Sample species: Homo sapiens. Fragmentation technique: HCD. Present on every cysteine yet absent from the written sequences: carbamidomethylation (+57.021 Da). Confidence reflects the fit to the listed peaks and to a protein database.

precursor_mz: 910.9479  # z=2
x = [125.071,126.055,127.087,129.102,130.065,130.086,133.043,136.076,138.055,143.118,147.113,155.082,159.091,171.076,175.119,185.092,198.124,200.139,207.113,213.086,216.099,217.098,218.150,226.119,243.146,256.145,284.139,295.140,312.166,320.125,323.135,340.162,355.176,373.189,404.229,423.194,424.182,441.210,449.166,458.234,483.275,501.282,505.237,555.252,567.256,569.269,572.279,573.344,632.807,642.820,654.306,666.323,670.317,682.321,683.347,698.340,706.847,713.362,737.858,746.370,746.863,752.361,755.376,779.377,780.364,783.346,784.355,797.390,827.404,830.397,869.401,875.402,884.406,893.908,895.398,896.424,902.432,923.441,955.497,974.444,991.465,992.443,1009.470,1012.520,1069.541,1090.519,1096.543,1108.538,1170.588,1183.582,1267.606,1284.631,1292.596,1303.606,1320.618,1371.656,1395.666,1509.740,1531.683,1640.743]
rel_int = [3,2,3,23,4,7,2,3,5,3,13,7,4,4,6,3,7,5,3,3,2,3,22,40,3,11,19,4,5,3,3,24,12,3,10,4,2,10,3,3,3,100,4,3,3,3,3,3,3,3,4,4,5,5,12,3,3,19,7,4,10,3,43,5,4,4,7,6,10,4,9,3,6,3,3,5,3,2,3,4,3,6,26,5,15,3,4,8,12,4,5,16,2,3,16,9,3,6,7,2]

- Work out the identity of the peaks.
  147.113 y1 +K, 218.150 y2 +A, 404.229 y3 +W, 501.282 y4 +P, 713.362 y6 +PD, 827.404 y7 +N, 955.497 y8 +K, 1012.520 y9 +G, 1069.541 y10 +G, 1170.588 y11 +T, 1284.631 y12 +N, 642.820 y12^2, 706.847 y13^2 +Q, 1509.740 y14 +P, 755.376 y14^2, 213.086 b2 +(pyro)-QT, 752.361 b7, 1108.538 b11, 1320.618 b13 +PD, 129.102 y1-H2O, 130.086 y1-NH3, 200.139 y2-H2O, 1267.606 y12-NH3, 1395.666 y13-NH3, 698.340 y13-NH3^2, 746.370 y14-H2O^2, 746.863 y14-NH3^2, 1090.519 b11-H2O, 185.092 a2, 902.432 precursor-NH3^2, 198.124 internal-PQ-CO, 216.099 internal-NT, 226.119 internal-PQ, 243.146 internal-KN, 256.145 internal-PW-CO, 284.139 internal-PW, 340.162 internal-PQN, 355.176 internal-PWA, 424.182 internal-NPDP, 441.210 internal-PQNT, 555.252 internal-PQNTGG, 567.256 internal-PDPWA, 159.091 immonium W

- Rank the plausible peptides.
  (pyro)-QTVPQNTGGKNPDPWAK, very high, 99%

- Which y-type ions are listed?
  y1, y2, y3, y4, y6, y7, y8, y9, y10, y11, y12, y13 and y14.